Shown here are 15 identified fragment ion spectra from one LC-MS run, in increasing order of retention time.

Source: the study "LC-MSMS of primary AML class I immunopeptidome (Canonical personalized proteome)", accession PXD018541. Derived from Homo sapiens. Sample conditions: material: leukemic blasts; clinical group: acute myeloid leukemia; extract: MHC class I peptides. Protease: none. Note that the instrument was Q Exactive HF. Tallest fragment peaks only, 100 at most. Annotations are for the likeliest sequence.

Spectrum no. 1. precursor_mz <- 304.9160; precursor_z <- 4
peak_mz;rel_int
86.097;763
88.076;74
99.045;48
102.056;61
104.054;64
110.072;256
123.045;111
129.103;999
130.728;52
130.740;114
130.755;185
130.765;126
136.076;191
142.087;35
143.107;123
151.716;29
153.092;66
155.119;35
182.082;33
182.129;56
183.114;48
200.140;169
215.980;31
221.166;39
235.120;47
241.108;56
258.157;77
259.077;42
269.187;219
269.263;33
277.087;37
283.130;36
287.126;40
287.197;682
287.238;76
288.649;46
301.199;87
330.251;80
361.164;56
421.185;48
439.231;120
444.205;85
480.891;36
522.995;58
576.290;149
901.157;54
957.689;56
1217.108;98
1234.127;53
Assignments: 182.082 y1 | 283.130 y2 | 439.231 y3 | 576.290 y4 | 288.649 y4^2+ | 200.140 b2 | 444.205 y7-17^2+ | 182.129 b2-18 | 183.114 b2-17 | 86.097 immonium L/I | 102.056 immonium E | 110.072 immonium H | 136.076 immonium Y
Call: KALQEAHRTY - almost certain, 99%
Elemental formula: C53H85N17O16
Precursor error: -0.9 ppm

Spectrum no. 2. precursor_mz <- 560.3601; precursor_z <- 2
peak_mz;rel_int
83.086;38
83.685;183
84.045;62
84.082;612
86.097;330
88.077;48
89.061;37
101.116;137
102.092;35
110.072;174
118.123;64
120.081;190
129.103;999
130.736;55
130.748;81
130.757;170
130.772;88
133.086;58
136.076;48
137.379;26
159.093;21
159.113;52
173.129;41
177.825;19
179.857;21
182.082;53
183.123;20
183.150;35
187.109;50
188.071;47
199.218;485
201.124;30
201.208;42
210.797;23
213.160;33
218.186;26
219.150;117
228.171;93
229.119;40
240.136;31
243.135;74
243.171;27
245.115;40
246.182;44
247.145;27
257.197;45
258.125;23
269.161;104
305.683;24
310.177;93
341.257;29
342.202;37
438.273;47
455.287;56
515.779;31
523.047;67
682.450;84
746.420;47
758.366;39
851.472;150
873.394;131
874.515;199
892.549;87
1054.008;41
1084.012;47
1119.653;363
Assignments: 182.082 y1 | 310.177 y2 | 438.273 y3 | 892.549 y7 | 228.171 b2 | 341.257 b3 | 682.450 b6 | 84.045 immonium E-18 | 84.082 immonium K-17 | 86.097 immonium L/I | 136.076 immonium Y
Call: KVIELVKKY - highly likely, 90%
Elemental formula: C54H94N12O13
Precursor error: -0.6 ppm
Protein: Myb-related protein B (MYBL2, P10244)

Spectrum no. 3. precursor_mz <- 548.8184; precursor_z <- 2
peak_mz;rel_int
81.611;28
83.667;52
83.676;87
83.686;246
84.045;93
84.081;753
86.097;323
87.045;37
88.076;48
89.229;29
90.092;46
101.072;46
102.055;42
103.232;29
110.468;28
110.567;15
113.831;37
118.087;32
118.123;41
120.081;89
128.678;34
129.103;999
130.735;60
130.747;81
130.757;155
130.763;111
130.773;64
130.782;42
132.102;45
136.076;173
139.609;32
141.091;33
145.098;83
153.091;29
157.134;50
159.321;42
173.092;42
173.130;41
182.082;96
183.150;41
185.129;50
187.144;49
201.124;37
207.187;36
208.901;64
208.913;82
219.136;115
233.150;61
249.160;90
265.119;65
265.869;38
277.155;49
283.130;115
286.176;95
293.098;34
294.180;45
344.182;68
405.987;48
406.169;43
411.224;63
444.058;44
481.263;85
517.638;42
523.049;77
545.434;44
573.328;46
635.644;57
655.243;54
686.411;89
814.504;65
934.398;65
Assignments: 182.082 y1 | 283.130 y2 | 411.224 y3 | 573.328 b5 | 686.411 b6 | 814.504 b7 | 265.119 y2-18 | 84.045 immonium E-18 | 84.081 immonium K-17 | 86.097 immonium L/I | 102.055 immonium E | 136.076 immonium Y
Call: KTLTELKTY - highly likely, 90%
Elemental formula: C50H85N11O16
Precursor error: +4.3 ppm
Protein: Coiled-coil domain-containing protein 93 (CCDC93, Q567U6)

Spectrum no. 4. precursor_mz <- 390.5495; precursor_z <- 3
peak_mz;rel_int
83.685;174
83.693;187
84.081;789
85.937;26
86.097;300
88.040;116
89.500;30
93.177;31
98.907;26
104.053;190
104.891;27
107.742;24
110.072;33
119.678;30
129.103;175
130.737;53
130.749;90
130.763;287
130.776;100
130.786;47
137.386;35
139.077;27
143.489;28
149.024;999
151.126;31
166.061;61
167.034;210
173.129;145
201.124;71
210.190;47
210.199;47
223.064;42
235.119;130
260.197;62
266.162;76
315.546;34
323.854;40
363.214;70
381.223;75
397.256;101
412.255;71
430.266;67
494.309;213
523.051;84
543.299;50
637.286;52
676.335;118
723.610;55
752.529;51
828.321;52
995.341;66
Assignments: 260.197 y2 | 397.256 y3 | 494.309 y4 | 430.266 b4 | 676.335 b6 | 412.255 b4-18 | 543.299 b5-18 | 363.214 internal-PHK | 84.081 immonium K-17 | 86.097 immonium L/I | 88.040 immonium D | 104.053 immonium M | 110.072 immonium H
Call: KSLTMDPHKL - highly likely, 90%
Elemental formula: C51H88N14O15S
Precursor error: -0.6 ppm
Protein: Protein MTSS 1 (MTSS1, O43312)

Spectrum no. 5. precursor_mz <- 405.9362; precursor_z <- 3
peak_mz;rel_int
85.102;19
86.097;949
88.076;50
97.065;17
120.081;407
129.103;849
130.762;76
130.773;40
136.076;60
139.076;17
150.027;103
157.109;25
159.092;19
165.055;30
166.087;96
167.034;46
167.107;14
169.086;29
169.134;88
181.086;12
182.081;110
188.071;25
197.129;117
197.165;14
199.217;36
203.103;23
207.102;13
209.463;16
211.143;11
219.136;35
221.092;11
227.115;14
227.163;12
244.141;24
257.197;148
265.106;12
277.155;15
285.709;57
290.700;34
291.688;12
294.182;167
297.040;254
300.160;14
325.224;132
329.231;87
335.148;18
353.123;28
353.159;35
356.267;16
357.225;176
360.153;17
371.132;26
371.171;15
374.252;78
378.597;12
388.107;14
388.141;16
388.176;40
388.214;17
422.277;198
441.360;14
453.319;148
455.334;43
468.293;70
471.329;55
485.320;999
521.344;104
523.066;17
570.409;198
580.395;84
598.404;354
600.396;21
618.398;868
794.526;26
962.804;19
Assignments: 166.087 y1 | 294.182 y2 | 422.277 y3 | 521.344 y4 | 618.398 y5 | 244.141 b2 | 357.225 b3 | 485.320 b4 | 598.404 b5 | 794.526 b7 | 277.155 y2-17 | 227.115 b2-17 | 468.293 b4-17 | 580.395 b5-18 | 290.700 b5-18^2+ | 329.231 a3 | 570.409 a5 | 169.134 internal-PV-28 | 197.129 internal-PV | 211.143 internal-IP | 257.197 internal-KK | 325.224 internal-PVK | 356.267 internal-VKK | 453.319 internal-PVKK | 86.097 immonium L/I | 120.081 immonium F
Call: RSIKIPVKKF - almost certain, 99%
Elemental formula: C58H102N16O12
Precursor error: +0.4 ppm
Protein: LysM and putative peptidoglycan-binding domain-containing protein 3 (LYSMD3, Q7Z3D4)

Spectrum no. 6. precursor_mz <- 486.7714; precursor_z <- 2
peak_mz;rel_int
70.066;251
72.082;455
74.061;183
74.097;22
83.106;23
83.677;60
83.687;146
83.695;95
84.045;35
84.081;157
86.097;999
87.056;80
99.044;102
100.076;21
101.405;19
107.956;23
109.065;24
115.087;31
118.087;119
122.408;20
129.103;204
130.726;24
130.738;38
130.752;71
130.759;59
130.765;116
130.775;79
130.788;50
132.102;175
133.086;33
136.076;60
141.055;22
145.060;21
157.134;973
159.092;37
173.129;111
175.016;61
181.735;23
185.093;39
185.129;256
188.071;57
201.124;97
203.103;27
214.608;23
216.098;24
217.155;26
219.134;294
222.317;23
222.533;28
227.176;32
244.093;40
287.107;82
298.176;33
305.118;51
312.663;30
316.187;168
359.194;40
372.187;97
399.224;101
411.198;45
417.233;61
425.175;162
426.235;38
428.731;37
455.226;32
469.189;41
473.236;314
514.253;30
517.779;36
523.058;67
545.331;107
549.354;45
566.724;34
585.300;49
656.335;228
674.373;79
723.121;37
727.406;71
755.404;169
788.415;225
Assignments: 132.102 y1 | 219.134 y2 | 316.187 y3 | 417.233 y4 | 545.331 y5 | 674.373 y6 | 788.415 y7 | 185.129 b2 | 201.124 y2-18 | 298.176 y3-18 | 399.224 y4-18 | 157.134 a2 | 185.093 internal-PS | 216.098 internal-NE-28 | 244.093 internal-NE | 359.194 internal-EKT | 372.187 internal-NEK | 473.236 internal-NEKT | 70.066 immonium P | 74.061 immonium T | 84.045 immonium E-18 | 84.081 immonium K-17 | 86.097 immonium L/I | 87.056 immonium N
Call: ALNEKTPSL - almost certain, 99%
Elemental formula: C42H73N11O15
Precursor error: -0.5 ppm
Protein: Spectrin alpha chain, erythrocytic 1 (SPTA1, P02549)

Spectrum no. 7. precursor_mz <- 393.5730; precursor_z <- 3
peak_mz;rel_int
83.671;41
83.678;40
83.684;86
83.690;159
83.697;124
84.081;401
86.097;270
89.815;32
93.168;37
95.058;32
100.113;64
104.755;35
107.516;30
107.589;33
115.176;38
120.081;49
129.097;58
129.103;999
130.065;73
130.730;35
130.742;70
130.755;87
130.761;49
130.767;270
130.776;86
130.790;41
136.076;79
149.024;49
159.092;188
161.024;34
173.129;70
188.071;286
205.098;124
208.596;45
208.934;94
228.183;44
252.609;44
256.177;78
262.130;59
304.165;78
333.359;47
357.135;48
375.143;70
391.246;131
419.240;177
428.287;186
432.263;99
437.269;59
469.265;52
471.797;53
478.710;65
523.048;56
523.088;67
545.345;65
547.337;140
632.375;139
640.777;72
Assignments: 205.098 y1 | 304.165 y2 | 432.263 y3 | 545.345 y4 | 632.375 y5 | 256.177 b2 | 419.240 b3 | 547.337 b4 | 228.183 a2 | 391.246 a3 | 428.287 internal-SLKV | 84.081 immonium K-17 | 86.097 immonium L/I | 136.076 immonium Y | 159.092 immonium W
Call: RVYKSLKVW - almost certain, 99%
Elemental formula: C57H91N15O12
Precursor error: +0.0 ppm
Protein: Pre-mRNA-splicing factor SYF1 (XAB2, Q9HCS7)

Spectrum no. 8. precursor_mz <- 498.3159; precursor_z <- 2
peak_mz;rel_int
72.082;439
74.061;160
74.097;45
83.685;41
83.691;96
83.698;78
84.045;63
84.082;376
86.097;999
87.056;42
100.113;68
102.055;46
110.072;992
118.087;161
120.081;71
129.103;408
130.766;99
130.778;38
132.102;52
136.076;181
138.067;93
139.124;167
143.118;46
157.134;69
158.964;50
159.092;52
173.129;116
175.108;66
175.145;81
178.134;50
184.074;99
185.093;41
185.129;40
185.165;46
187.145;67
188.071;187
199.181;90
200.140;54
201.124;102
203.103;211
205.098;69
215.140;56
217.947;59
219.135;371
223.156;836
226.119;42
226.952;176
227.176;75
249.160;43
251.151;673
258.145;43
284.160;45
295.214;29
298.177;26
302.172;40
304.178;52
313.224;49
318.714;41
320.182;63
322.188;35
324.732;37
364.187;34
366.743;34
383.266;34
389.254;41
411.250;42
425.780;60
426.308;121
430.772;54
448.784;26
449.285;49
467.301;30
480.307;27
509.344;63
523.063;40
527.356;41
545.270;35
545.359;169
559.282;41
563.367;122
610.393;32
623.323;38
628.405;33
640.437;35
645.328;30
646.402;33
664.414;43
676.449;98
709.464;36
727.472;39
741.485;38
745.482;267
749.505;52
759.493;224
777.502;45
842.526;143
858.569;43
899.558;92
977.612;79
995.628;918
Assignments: 118.087 y1 | 219.135 y2 | 320.182 y3 | 745.482 y7 | 858.569 y8 | 251.151 b2 | 322.188 b3 | 563.367 b5 | 676.449 b6 | 777.502 b7 | 389.254 b7^2+ | 201.124 y2-18 | 302.172 y3-18 | 727.472 y7-18 | 304.178 b3-18 | 545.359 b5-18 | 759.493 b7-18 | 430.772 b8-18^2+ | 223.156 a2 | 749.505 a7 | 995.628 parent | 157.134 internal-IA-28 | 175.108 internal-TT-28 | 185.093 internal-TT-18 | 185.129 internal-IA | 187.145 internal-LT-28 | 199.181 internal-IL-28 | 200.140 internal-AK | 203.103 internal-TT | 215.140 internal-LT | 227.176 internal-IL | 313.224 internal-IAK | 426.308 internal-IAKI | 72.082 immonium V | 74.061 immonium T | 84.082 immonium K-17 | 86.097 immonium L/I | 110.072 immonium H
Call: HIAKILTTV - almost certain, 99%
Elemental formula: C46H82N12O12
Precursor error: -0.3 ppm
Protein: Protein CIP2A (CIP2A, Q8TCG1)

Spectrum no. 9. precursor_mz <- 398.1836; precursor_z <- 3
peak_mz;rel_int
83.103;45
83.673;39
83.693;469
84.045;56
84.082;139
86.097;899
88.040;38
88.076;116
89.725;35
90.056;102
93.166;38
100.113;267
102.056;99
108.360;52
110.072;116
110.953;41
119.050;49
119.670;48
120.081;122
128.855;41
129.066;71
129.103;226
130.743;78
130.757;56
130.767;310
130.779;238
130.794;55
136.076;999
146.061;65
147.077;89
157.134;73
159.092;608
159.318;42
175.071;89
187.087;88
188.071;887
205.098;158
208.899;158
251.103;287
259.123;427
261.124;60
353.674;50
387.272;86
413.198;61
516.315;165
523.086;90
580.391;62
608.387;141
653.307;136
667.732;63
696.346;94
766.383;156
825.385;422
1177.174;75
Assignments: 205.098 y1 | 175.071 b2 | 696.346 b6 | 825.385 b7 | 413.198 b7^2+ | 187.087 y1-18 | 147.077 a2 | 84.045 immonium E-18 | 86.097 immonium L/I | 88.040 immonium D | 102.056 immonium E | 110.072 immonium H | 136.076 immonium Y | 159.092 immonium W
Call: SSHRLDEYW - almost certain, 98%
Elemental formula: C53H73N15O17
Precursor error: -1.6 ppm
Protein: tRNA (34-2'-O)-methyltransferase regulator WDR6 (WDR6, Q9NNW5)

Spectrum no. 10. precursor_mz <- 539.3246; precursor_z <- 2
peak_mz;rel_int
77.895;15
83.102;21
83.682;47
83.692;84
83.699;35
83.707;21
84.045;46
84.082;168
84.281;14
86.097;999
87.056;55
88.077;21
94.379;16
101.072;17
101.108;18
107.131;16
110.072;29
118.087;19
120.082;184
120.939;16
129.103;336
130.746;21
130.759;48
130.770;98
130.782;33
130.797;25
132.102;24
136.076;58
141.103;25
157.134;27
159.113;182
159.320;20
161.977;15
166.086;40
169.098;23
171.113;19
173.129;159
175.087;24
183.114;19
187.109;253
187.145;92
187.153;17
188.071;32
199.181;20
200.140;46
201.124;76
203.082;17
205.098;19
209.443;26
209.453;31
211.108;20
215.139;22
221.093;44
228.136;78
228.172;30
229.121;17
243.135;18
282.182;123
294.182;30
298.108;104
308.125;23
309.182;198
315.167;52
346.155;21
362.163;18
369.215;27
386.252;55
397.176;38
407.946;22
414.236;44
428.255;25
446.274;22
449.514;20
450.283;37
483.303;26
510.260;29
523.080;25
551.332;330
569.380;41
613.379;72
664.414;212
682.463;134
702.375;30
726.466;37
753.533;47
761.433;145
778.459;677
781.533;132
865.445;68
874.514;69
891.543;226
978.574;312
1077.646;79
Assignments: 166.086 y1 | 294.182 y2 | 450.283 y3 | 551.332 y4 | 664.414 y5 | 778.459 y6 | 891.543 y7 | 446.274 y7^2+ | 978.574 y8 | 187.109 b2 | 414.236 b4 | 761.433 y6-17 | 874.514 y7-17 | 169.098 b2-18 | 282.182 b3-18 | 159.113 a2 | 1077.646 parent | 173.129 internal-SL-28 | 183.114 internal-SL-18 | 187.145 internal-LT-28 | 200.140 internal-LN-28 | 201.124 internal-SL | 215.139 internal-LT | 228.136 internal-LN | 315.167 internal-SLN | 386.252 internal-TRK | 428.255 internal-SLNL | 84.082 immonium K-17 | 86.097 immonium L/I | 87.056 immonium N | 101.108 immonium K | 120.082 immonium F
Call: VSLNLTRKF - almost certain, 99%
Elemental formula: C49H84N14O13
Precursor error: +0.4 ppm
Protein: Dual specificity tyrosine-phosphorylation-regulated kinase 1A (DYRK1A, Q13627)

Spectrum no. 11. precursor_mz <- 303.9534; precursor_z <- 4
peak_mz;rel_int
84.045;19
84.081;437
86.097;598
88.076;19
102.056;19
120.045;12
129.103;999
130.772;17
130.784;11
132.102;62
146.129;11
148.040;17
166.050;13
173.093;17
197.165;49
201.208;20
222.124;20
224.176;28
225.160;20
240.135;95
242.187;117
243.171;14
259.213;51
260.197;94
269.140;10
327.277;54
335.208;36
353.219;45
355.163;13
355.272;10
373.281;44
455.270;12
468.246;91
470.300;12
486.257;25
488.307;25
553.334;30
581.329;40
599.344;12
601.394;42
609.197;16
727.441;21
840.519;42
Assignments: 132.102 y1 | 260.197 y2 | 373.281 y3 | 488.307 y4 | 601.394 y5 | 242.187 b2 | 355.272 b3 | 840.519 b7 | 243.171 y2-17 | 470.300 y4-18 | 224.176 b2-18 | 225.160 b2-17 | 327.277 a3 | 486.257 internal-EKLD | 84.045 immonium E-18 | 84.081 immonium K-17 | 86.097 immonium L/I | 102.056 immonium E
Call: KLIEKLDIKL - almost certain, 99%
Elemental formula: C57H105N13O15
Precursor error: -0.7 ppm
Protein: Elongation factor 2 (EEF2, P13639)

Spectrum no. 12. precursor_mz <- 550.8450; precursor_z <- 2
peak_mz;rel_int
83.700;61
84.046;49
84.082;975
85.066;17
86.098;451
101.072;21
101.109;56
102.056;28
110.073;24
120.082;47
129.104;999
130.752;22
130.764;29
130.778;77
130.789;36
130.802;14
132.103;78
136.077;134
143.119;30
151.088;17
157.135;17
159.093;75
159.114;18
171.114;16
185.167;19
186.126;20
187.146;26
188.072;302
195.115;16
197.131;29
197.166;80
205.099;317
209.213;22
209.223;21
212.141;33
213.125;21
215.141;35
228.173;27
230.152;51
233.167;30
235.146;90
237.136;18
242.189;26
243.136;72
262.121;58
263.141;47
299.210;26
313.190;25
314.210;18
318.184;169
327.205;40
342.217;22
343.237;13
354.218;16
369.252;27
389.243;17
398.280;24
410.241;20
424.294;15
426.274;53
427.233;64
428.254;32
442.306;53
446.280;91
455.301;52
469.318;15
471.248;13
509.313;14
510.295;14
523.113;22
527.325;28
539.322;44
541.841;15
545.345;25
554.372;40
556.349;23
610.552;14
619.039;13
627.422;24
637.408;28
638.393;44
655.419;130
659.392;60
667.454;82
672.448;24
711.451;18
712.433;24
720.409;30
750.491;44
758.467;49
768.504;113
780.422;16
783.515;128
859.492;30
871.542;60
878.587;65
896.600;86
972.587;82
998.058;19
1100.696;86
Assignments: 205.099 y1 | 318.184 y2 | 446.280 y3 | 545.345 y4 | 659.392 y5 | 758.467 y6 | 871.542 y7 | 972.587 y8 | 230.152 b2 | 343.237 b3 | 442.306 b4 | 556.349 b5 | 655.419 b6 | 783.515 b7 | 896.600 b8 | 212.141 b2-18 | 213.125 b2-17 | 424.294 b4-18 | 539.322 b5-17 | 637.408 b6-18 | 638.393 b6-17 | 878.587 b8-18 | 101.109 a1 | 627.422 a6 | 541.841 parent-18^2+ | 1100.696 parent | 313.190 internal-VNV | 314.210 internal-TLV | 327.205 internal-LVN | 342.217 internal-NVK | 426.274 internal-LVNV | 428.254 internal-TLVN | 455.301 internal-NVKL | 84.082 immonium K-17 | 86.098 immonium L/I | 159.093 immonium W
Call: KTLVNVKLW - almost certain, 99%
Elemental formula: C53H89N13O12
Precursor error: +0.1 ppm
Protein: cGMP-dependent protein kinase 1 (PRKG1, Q13976)

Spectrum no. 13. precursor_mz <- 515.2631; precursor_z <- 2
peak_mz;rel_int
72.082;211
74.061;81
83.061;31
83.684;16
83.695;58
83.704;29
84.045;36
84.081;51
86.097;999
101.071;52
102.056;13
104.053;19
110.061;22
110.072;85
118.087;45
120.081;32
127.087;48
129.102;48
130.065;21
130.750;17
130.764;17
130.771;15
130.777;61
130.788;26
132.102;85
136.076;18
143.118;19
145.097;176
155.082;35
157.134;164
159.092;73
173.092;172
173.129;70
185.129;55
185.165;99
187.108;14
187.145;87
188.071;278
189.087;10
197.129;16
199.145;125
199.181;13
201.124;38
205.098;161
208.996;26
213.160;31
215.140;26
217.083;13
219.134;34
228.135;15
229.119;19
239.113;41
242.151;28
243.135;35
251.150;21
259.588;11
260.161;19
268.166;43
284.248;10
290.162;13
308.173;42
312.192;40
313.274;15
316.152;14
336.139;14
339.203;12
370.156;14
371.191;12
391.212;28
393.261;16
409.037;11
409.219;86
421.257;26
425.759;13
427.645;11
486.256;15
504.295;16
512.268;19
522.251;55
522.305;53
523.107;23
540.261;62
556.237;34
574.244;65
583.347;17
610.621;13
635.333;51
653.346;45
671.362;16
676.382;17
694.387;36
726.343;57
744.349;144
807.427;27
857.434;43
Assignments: 205.098 y1 | 336.139 y2 | 574.244 y4 | 744.349 y6 | 857.434 y7 | 173.092 b2 | 694.387 b7 | 556.237 y4-18 | 726.343 y6-18 | 155.082 b2-18 | 268.166 b3-18 | 676.382 b7-18 | 807.427 b8-18 | 145.097 a2 | 187.145 internal-TI-28 | 197.129 internal-TI-18 | 215.140 internal-TI | 239.113 internal-HT | 251.150 internal-LH | 308.173 internal-GLH | 370.156 internal-HTM | 409.219 internal-GLHT | 421.257 internal-IGLH | 74.061 immonium T | 86.097 immonium L/I | 104.053 immonium M | 110.072 immonium H | 159.092 immonium W
Call: ATIGLHTMW - almost certain, 98%
Elemental formula: C47H72N12O12S
Precursor error: +0.3 ppm
Protein: GDP-Man:Man(3)GlcNAc(2)-PP-Dol alpha-1,2-mannosyltransferase (ALG11, Q2TAA5)

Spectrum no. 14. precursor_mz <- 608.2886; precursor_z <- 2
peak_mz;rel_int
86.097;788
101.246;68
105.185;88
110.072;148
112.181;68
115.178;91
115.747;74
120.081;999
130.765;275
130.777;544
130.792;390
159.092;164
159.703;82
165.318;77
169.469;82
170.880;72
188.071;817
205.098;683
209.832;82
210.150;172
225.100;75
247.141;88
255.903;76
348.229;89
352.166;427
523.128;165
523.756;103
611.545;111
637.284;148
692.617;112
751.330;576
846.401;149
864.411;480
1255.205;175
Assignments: 205.098 y1 | 352.166 y2 | 225.100 b2 | 637.284 b5 | 751.330 b6 | 864.411 b7 | 846.401 b7-18 | 86.097 immonium L/I | 110.072 immonium H | 120.081 immonium F | 159.092 immonium W
Call: HSHFQNIFW - almost certain, 99%
Elemental formula: C59H74N16O13
Precursor error: +0.4 ppm
Protein: Very long chain fatty acid elongase 6 (ELOVL6, Q9H5J4)

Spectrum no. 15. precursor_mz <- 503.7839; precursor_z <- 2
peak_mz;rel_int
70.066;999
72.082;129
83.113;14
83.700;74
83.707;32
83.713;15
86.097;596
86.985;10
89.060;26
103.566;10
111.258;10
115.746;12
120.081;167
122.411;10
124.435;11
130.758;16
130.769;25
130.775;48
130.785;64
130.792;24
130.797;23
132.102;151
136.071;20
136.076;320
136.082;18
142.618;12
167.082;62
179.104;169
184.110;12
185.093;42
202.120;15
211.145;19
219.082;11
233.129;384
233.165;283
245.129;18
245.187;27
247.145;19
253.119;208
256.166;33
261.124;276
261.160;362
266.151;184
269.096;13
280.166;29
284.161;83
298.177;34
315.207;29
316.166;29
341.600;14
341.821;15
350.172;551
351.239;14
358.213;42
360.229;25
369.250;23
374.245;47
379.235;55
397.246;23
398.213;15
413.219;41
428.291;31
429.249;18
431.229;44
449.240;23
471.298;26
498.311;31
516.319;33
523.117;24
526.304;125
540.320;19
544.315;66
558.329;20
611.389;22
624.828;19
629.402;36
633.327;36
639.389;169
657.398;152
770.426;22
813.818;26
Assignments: 253.119 y2 | 350.172 y3 | 449.240 y4 | 633.327 y6 | 261.160 b2 | 374.245 b3 | 471.298 b4 | 558.329 b5 | 657.398 b6 | 431.229 y4-18 | 540.320 b5-18 | 639.389 b6-18 | 233.165 a2 | 629.402 a6 | 167.082 internal-PS-18 | 185.093 internal-PS | 211.145 internal-LP | 233.129 internal-PY-28 | 261.124 internal-PY | 266.151 internal-PSV-18 | 280.166 internal-LPS-18 | 284.161 internal-PSV | 298.177 internal-LPS | 397.246 internal-LPSV | 70.066 immonium P | 72.082 immonium V | 86.097 immonium L/I | 120.081 immonium F | 136.076 immonium Y
Call: FLLPSVPYA - almost certain, 99%
Elemental formula: C51H75N9O12
Precursor error: -0.3 ppm
Protein: Putative HERC2-like protein 3 (HERC2P3, Q9BVR0)